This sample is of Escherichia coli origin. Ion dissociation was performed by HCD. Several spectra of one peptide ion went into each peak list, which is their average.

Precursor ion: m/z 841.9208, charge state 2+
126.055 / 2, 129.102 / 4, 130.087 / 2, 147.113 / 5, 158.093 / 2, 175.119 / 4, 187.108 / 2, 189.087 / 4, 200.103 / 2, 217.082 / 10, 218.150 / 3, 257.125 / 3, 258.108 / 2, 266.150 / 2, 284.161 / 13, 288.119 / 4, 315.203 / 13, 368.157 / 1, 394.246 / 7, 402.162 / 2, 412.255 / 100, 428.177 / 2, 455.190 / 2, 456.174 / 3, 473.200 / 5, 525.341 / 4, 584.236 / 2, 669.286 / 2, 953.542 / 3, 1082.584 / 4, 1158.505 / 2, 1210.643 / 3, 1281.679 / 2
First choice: SEANAQETNNVIPPAK
Probability: 99%
Chemical formula: C70H115N21O27
Calculated monoisotopic mass: 1681.8271 Da
Share of listed intensity explained: 87%
Bonds covered: 11 of 15
Residues the ladder does not order: S1-E2, T8-V11
Ion assignments:
129.102	y1-H2O+
130.087	y1-NH3+
147.113	y1+
189.087	a2+
200.103	int(AQ)
217.082	b2+
218.150	y2+
257.125	int(ANA)
258.108	int(QE)
266.150	int(PPA)
288.119	b3+
315.203	y3+
394.246	y4-H2O+
402.162	b4+
412.255	y4+
455.190	b5-H2O+
456.174	b5-NH3+
473.200	b5+
525.341	y5+
584.236	b6-NH3+
953.542	y9+
1082.584	y10+
1158.505	b11+
1210.643	y11+
1281.679	y12+